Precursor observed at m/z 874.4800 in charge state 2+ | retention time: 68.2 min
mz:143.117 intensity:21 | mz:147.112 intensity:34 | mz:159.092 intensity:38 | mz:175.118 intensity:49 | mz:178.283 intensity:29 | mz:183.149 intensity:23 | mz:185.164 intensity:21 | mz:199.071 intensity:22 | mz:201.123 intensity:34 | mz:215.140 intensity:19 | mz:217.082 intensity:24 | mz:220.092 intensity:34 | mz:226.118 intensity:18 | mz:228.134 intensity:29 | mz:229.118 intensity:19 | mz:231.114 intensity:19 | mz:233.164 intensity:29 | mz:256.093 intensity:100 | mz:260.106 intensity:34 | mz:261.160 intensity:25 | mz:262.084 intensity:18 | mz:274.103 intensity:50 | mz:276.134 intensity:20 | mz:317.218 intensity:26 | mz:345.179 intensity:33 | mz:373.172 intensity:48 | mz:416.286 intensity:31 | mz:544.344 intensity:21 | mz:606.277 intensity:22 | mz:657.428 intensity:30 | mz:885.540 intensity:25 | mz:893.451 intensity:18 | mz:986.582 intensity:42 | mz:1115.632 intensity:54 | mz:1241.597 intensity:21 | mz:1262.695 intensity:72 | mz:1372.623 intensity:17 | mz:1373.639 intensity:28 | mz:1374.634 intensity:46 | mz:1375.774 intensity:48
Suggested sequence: N(deam)TGVLFETDILQVGIK
Certainty: firm, 98%
Mods: deamidation on N1
Calculated mass: 1746.9404 Da
Precursor error: +2.9 ppm
Share of listed intensity explained: 62%
Cleavages seen: 12 of 15
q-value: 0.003
Annotated peaks:
y1	147.112
y3	317.218
y4	416.286
y5	544.344
y6	657.428
y8	885.540
y9	986.582
y10	1115.632
y11	1262.695
y12	1375.774
b2	217.082
b3	274.103
b4	373.172
b2-H2O	199.071
b3-H2O	256.093
a4	345.179
int DI-CO	201.123
int QV	228.134
int DI	229.118
int LF-CO	233.164
int LF	261.160

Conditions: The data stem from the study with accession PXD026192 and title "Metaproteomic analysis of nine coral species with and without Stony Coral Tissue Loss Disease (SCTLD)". Coral skeleton with tissue was lysed in 5% SDS by brushing and tip sonication, then reduced (DTT), alkylated (CAA) and trypsin-digested on micro S-traps; label-free bottom-up LC-MS/MS on an Orbitrap Fusion Lumos. The sample: organism: Meandrina meandrites; material: coral nubbin (tissue with skeleton). Digestion of the proteins employed trypsin. Spectra from Orbitrap Fusion Lumos.